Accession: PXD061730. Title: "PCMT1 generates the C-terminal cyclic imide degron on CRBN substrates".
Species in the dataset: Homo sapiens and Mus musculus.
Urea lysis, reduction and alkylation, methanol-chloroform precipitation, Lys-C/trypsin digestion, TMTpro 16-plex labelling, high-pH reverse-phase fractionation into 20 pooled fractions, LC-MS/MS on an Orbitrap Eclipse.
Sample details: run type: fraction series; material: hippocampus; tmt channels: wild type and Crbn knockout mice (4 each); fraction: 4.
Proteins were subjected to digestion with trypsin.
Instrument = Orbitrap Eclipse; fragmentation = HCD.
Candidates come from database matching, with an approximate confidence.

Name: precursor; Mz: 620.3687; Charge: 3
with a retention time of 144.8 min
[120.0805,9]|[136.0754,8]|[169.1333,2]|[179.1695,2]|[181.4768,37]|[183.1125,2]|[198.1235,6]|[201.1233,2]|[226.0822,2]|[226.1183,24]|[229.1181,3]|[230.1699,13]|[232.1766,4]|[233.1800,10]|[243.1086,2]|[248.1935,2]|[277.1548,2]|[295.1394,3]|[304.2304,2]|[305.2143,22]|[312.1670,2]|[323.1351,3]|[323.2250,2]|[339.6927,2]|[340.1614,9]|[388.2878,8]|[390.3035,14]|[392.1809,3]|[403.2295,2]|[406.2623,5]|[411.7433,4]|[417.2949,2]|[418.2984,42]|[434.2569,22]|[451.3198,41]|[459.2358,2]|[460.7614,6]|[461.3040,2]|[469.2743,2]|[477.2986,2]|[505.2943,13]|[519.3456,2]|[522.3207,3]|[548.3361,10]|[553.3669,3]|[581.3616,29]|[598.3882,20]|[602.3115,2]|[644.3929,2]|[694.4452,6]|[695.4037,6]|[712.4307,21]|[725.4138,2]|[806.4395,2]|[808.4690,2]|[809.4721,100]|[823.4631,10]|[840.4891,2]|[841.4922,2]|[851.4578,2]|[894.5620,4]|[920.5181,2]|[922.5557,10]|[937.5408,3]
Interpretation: (+304.21)-IYLDLPQNFK(+304.21)
Confidence: near certain, 99%
Also possible: none
Modifications: a TMTpro tag on the N-terminus and a TMTpro tag on K10
Chemical formula: C76[13C]14H141N15[15N]4O22
Intensity explained: 70%
Bonds covered: 9 of 9
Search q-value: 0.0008
Observed mass: 1858.084 Da
Stretches of unproven order: none
Explained peaks: 120.0805 -> immonium F, 136.0754 -> immonium Y, 198.1235 -> int(PQ-CO), 201.1233 -> int(LD-CO), 226.1183 -> int(PQ), 229.1181 -> int(LD), 243.1086 -> int(QN), 277.1548 -> int(YL), 305.2143 -> intact tag, 340.1614 -> int(PQN), 390.3035 -> a1, 392.1809 -> int(YLD), 418.2984 -> b1, 451.3198 -> y1, 460.7614 -> y5-NH3^2, 469.2743 -> y5^2, 553.3669 -> a2, 581.3616 -> b2, 598.3882 -> y2, 694.4452 -> b3, 695.4037 -> y3-NH3, 712.4307 -> y3, 809.4721 -> b4, 823.4631 -> y4-NH3, 840.4891 -> y4, 894.5620 -> a5, 920.5181 -> y5-NH3, 922.5557 -> b5, 937.5408 -> y5